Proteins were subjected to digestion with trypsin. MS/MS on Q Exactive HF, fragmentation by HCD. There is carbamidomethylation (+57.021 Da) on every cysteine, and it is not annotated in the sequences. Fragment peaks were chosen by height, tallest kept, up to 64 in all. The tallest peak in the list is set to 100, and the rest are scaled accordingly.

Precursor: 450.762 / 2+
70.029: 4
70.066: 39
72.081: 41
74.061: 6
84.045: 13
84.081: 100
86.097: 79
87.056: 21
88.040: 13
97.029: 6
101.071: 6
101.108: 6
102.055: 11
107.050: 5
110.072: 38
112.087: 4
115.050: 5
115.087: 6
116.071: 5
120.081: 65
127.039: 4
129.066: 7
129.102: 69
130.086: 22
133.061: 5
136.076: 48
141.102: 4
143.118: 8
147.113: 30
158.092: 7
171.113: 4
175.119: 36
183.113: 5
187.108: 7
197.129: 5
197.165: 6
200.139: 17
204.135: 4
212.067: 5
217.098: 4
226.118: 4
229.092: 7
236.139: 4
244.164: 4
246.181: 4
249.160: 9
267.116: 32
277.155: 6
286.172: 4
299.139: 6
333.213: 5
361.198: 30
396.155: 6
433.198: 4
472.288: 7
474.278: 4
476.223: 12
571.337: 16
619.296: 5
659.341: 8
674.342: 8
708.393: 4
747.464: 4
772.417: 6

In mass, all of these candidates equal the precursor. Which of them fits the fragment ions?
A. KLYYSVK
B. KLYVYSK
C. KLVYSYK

A, namely KLYYSVK. Count the b and y ions that match: 5 for A, 3 for B and 3 for C.

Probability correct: 98%
Annotation: {"72.081": "Imm-V", "84.081": "Imm-K-NH3", "86.097": "Imm-L/I", "101.108": "a1", "129.102": "y1-H2O", "130.086": "y1-NH3", "136.076": "Imm-Y", "147.113": "y1", "246.181": "y2", "333.213": "y3", "659.341": "y5", "772.417": "y6"}